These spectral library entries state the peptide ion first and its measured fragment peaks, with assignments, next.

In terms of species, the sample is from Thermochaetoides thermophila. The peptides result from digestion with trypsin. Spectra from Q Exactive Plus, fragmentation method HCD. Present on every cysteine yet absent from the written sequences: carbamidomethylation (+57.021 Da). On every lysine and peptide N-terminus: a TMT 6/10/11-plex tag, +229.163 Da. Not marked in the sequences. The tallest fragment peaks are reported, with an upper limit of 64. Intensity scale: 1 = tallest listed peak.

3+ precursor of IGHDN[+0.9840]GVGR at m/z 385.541
110.071 : 0.86 = Imm-H | 112.087 : 0.03 = Imm-R-NH3 | 115.086 : 0.02 | 116.070 : 0.03 | 143.117 : 0.03
157.097 : 0.02 = GV internal | 158.092 : 0.08 = y1-NH3 | 167.092 : 0.04 = GH-CO internal | 172.108 : 0.03 | 173.469 : 0.02
175.118 : 0.15 = y1 | 195.087 : 0.04 = GH internal | 198.087 : 0.02 | 215.113 : 0.14 = y2-NH3 | 225.042 : 0.05
230.170 : 0.22 = tag ion | 232.140 : 0.09 = y2 | 239.094 : 0.04 | 247.175 : 0.02 | 248.180 : 0.02
253.092 : 0.02 = HD internal | 254.672 : 0.02 | 255.173 : 0.55 | 269.170 : 0.22 = b3^2 | 272.171 : 0.02
278.175 : 0.02 | 288.082 : 0.03 = DN[+0.9840]G internal | 290.691 : 0.06 | 314.181 : 0.03 = y3-NH3 | 315.258 : 0.12 = a1
317.678 : 0.02 = b4-H2O^2 | 326.683 : 0.18 = b4^2 | 331.208 : 0.04 = y3 | 335.689 : 0.09 | 343.253 : 0.18 = b1
353.192 : 0.05 | 356.285 : 0.03 | 359.154 : 0.02 | 361.194 : 0.02 | 371.202 : 0.05 = y4-NH3
372.280 : 0.05 = a2 | 375.191 : 0.03 = b5-H2O^2 | 376.274 : 0.04 | 378.174 : 0.03 = y7^2 | 388.229 : 0.77 = y4
399.271 : 0.04 | 400.274 : 1.00 = b2 | 406.685 : 0.02 = y8^2 | 412.707 : 0.03 = b6^2 | 414.208 : 0.07
433.296 : 0.03 | 457.250 : 0.08 | 485.245 : 0.03 | 486.227 : 0.05 = y5-NH3 | 503.256 : 0.26 = y5
509.342 : 0.05 = a3 | 534.345 : 0.02 | 537.333 : 0.06 = b3 | 600.273 : 0.03 = y6-H2O | 601.258 : 0.02 = y6-NH3
618.283 : 0.21 = y6 | 652.360 : 0.02 = b4 | 670.371 : 0.05 | 812.366 : 0.02 = y8
Confidence in the match: very high, 99%

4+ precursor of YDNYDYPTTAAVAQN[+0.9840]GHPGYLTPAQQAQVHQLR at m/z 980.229
110.071 : 0.04 = Imm-H | 136.075 : 0.34 = Imm-Y | 171.112 : 0.04 = AV internal | 173.461 : 0.08 | 173.471 : 0.23
175.118 : 0.07 = y1 | 181.096 : 0.06 = PT-H2O internal | 199.107 : 0.04 = PT internal | 230.169 : 0.04 = tag ion | 264.133 : 0.16
282.144 : 0.09 | 288.203 : 0.05 = y2 | 297.155 : 0.04 = PAQ internal | 318.143 : 0.04 = PGY internal | 416.261 : 0.05 = y3
442.228 : 0.05 = PTTAA internal | 450.697 : 0.04 | 508.256 : 0.07 = b2 | 509.210 : 0.04 | 553.320 : 0.16 = y4
608.278 : 0.05 | 610.843 : 0.04 | 622.302 : 0.13 = b3 | 638.347 : 0.08 = y11^2 | 652.386 : 0.11 = y5
663.794 : 0.15 | 672.800 : 0.08 | 679.312 : 0.05 | 708.316 : 0.15 | 780.446 : 0.12 = y6
785.367 : 0.08 = b4 | 851.479 : 0.17 = y7 | 899.390 : 0.05 | 900.391 : 0.94 = b5 | 903.983 : 0.16 = y16^2
1001.022 : 0.13 = y18^2 | 1035.459 : 0.06 = a6 | 1058.541 : 0.15 = y19^2 | 1061.098 : 0.06 | 1062.452 : 0.05
1063.454 : 1.00 = b6 | 1107.594 : 0.10 = y9 | 1114.050 : 0.10 = y20-NH3^2 | 1149.570 : 0.04 = y21-NH3^2 | 1158.080 : 0.16 = y21^2
1207.614 : 0.10 = y22^2 | 1234.628 : 0.05 = y23-NH3^2 | 1243.131 : 0.07 = y23^2 | 1258.661 : 0.04 = y11-NH3 | 1261.555 : 0.05 = b8
1271.580 : 0.04 = b21^2 | 1275.687 : 0.29 = y11 | 1278.667 : 0.06 | 1322.614 : 0.05 | 1329.177 : 0.05 = y25^2
1371.695 : 0.04 | 1376.747 : 0.08 = y12 | 1377.732 : 0.07 | 1419.725 : 0.04 = y27-NH3^2 | 1428.223 : 0.05 = y27^2
1433.640 : 0.05 = b10 | 1489.825 : 0.04 = y13 | 1490.815 : 0.04 | 1806.946 : 0.06 = y16
Confidence in the match: very high, 98%

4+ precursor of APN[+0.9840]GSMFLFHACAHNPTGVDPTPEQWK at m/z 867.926
110.071 : 0.14 = Imm-H | 120.081 : 0.15 = Imm-F | 171.112 : 0.09 = PT-CO internal | 173.466 : 0.16 | 199.107 : 0.16 = PT internal
227.102 : 0.16 = PE internal | 230.170 : 0.17 = tag ion | 248.180 : 0.07 | 273.212 : 0.07 = a1 | 301.207 : 0.17 = b1
336.704 : 0.08 | 355.160 : 0.14 = PEQ internal | 376.275 : 0.40 = y1 | 450.246 : 0.07 = y5-NH3^2 | 458.757 : 0.43 = y5^2
470.223 : 0.19 = PTGVD internal | 513.285 : 0.18 = b3 | 554.213 : 0.06 | 557.807 : 0.05 = y7^2 | 562.354 : 0.53 = y2
581.947 : 0.05 | 591.279 : 0.05 = b14^3 | 629.292 : 0.22 = b15^3 | 654.337 : 0.05 | 657.339 : 0.08 = b5
666.833 : 0.08 = b10^2 | 673.386 : 0.10 = y3-NH3 | 690.412 : 0.35 = y3 | 691.273 : 0.05 | 702.350 : 0.09 = b11^2
708.663 : 0.08 | 714.333 : 0.10 = b18^3 | 780.026 : 0.05 | 782.367 : 0.11 = b12^2 | 784.947 : 0.05
785.700 : 0.17 = b20^3 | 788.380 : 0.21 = b6 | 798.944 : 0.05 | 801.447 : 0.06 = y4-H2O | 817.885 : 0.17 = b13^2
818.386 : 0.19 = b13^2 iso1 | 819.457 : 0.18 = y4 | 872.415 : 0.13 | 886.415 : 0.20 = b14^2 | 916.508 : 1.00 = y5
929.437 : 0.11 | 935.448 : 0.19 = b7 | 942.504 : 0.05 | 943.436 : 0.52 = b15^2 | 1017.561 : 0.10 = y6
1046.529 : 0.06 | 1048.532 : 0.15 = b8 | 1051.555 : 0.07 | 1070.995 : 0.07 = b18^2 | 1106.531 : 0.05
1114.606 : 0.30 = y7 | 1120.531 : 0.09 = b19^2 | 1169.523 : 0.05 = b20-NH3^2 | 1178.044 : 0.25 = b20^2 | 1195.599 : 0.18 = b9
1225.629 : 0.06 | 1229.637 : 0.09 = y8 | 1268.089 : 0.05 = b22-H2O^2 | 1333.659 : 0.05
Confidence in the match: very high, 98%

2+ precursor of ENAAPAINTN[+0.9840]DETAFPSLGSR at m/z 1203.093
133.676 : 0.03 | 133.731 : 0.03 | 133.787 : 0.03 | 136.075 : 0.02 | 169.096 : 0.04 = AP internal
173.462 : 0.19 | 173.472 : 0.22 | 175.119 : 0.08 = y1 | 230.170 : 0.20 = tag ion | 248.180 : 0.09
282.180 : 0.04 = PAI internal | 319.171 : 0.05 = y3 | 331.217 : 0.10 = a1 | 359.212 : 0.18 = b1 | 376.239 : 0.03
376.274 : 0.04 | 445.258 : 0.04 = a2 | 473.254 : 0.28 = b2 | 516.296 : 0.28 = a3 | 544.291 : 0.59 = b3
556.309 : 0.03 | 587.334 : 0.26 = a4 | 599.312 : 0.09 = y6-NH3 | 614.323 : 0.04 | 615.269 : 0.02
615.328 : 1.00 = b4 | 667.351 : 0.04 | 712.379 : 0.05 = b5 | 755.425 : 0.05 = a6 | 763.410 : 0.09 = y7
783.419 : 0.27 = b6 | 834.441 : 0.09 = y8 | 868.509 : 0.05 = a7 | 895.928 : 0.04 = y17^2 | 896.503 : 0.21 = b7
935.493 : 0.13 = y9 | 939.411 : 0.02 | 1010.544 : 0.05 = b8 | 1011.528 : 0.12 | 1047.516 : 0.04 = y10-NH3
1064.532 : 0.28 = y10 | 1111.591 : 0.03 = b9 | 1162.552 : 0.03 | 1179.561 : 0.30 = y11 | 1181.082 : 0.05
1185.579 : 0.04 | 1194.086 : 0.08 = precursor-H2O^2 | 1194.585 : 0.20 = precursor-NH3^2 | 1209.592 : 0.03 = b10-NH3 | 1226.619 : 0.08 = b10
1276.580 : 0.03 = y12-H2O | 1277.573 : 0.03 = y12-NH3 | 1294.594 : 0.10 = y12 | 1333.688 : 0.04 | 1341.647 : 0.05 = b11
1394.650 : 0.15 | 1395.650 : 0.17 | 1492.659 : 0.03 = y14-NH3 | 1509.675 : 0.14 = y14 | 1622.751 : 0.03 = y15
1642.772 : 0.04 = b14 | 1789.839 : 0.02 = b15 | 1790.846 : 0.13 = y17 | 1931.590 : 0.03
Confidence in the match: very high, 98%